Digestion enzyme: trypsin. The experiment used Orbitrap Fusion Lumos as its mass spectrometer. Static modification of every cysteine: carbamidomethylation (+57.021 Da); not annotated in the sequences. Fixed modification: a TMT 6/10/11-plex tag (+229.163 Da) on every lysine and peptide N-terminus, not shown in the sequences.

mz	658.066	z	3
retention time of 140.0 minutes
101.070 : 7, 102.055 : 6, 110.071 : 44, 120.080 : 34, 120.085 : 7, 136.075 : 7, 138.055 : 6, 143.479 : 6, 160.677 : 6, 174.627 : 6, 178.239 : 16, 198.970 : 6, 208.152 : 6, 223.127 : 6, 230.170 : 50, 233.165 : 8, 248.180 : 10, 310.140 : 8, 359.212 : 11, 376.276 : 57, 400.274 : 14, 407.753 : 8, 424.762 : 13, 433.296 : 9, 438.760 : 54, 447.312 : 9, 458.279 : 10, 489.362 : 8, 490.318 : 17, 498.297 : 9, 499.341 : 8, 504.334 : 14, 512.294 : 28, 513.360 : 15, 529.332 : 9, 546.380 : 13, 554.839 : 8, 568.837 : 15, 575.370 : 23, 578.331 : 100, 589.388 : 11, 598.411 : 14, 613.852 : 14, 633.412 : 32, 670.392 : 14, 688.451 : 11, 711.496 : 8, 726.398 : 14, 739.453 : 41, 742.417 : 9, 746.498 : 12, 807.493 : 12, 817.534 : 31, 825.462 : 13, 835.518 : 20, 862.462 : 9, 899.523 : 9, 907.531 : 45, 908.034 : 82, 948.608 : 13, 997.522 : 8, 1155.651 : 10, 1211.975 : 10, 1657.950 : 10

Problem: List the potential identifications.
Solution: {"EVERVVVDALSGLK": "99%"}

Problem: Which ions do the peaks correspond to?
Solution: 102.055 -> E immonium; 230.170 -> cleaved tag; 359.212 -> b1; 376.276 -> y1; 458.279 -> b2; 489.362 -> y2; 546.380 -> y3; 578.331 -> b8(2+); 613.852 -> b9(2+); 633.412 -> y4; 670.392 -> b10(2+); 726.398 -> b4-NH3; 742.417 -> b12(2+); 746.498 -> y5; 807.493 -> y13(2+); 817.534 -> y6; 825.462 -> b5-NH3; 1155.651 -> b8

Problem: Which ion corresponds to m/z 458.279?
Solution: That peak, m/z 458.279, is b2: the first 2 residues (EV), charge 1+.